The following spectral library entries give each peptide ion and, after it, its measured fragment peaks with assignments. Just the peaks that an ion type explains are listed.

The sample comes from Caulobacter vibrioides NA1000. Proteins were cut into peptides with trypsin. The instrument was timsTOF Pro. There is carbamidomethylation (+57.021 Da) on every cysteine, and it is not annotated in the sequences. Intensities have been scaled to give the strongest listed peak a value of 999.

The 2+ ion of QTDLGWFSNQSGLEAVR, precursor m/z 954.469
274.185 : 348 y_2
345.223 : 252 y_3
441.202 : 714 b_4-17
474.272 : 102 y_4
477.210 : 149 FSNQ internal
487.263 : 140 y_9^2
498.219 : 999 b_5-17
522.259 : 93 y_10-17^2
644.374 : 412 y_6
684.296 : 807 b_6-17
716.853 : 125 y_13-18^2
731.403 : 365 y_7
831.416 : 226 y_15-17^2
973.512 : 282 y_9
1060.549 : 503 y_10
1207.609 : 229 y_11
Confidence in the match: 0.99